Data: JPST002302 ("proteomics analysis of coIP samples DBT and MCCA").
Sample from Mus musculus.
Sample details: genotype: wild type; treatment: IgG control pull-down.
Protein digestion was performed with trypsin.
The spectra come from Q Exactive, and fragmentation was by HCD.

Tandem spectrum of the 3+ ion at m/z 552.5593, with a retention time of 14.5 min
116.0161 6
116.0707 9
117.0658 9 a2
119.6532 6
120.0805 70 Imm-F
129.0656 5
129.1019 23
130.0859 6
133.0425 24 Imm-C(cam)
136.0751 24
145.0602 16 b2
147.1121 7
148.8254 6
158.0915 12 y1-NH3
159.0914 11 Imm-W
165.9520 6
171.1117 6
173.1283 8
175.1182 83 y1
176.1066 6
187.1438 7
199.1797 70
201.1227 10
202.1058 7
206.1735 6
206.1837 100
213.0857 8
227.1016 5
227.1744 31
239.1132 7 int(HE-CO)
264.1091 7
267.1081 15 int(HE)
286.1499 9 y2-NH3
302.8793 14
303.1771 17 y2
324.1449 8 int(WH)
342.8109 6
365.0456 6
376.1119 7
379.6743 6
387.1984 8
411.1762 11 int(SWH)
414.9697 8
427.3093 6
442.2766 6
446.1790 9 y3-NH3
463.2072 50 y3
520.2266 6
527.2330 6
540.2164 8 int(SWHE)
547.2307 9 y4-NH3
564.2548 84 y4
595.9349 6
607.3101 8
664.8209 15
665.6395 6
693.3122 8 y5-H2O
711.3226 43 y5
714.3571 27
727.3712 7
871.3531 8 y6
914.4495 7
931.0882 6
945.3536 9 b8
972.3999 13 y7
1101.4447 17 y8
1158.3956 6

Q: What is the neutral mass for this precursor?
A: Neutral mass = 3 × (m/z − 1.00728) = 1654.656 Da.

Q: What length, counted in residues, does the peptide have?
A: Its length is 13 residues.

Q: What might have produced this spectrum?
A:
1. GSSWHETC(+57.02)FTC(+57.02)QR - firm, 99%

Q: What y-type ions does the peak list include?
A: y1, y2, y3, y4, y5, y6, y7 and y8.

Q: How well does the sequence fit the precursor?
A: The calculated m/z comes out at 552.5612, for an error of -3.4 ppm.

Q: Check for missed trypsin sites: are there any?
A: No missed sites.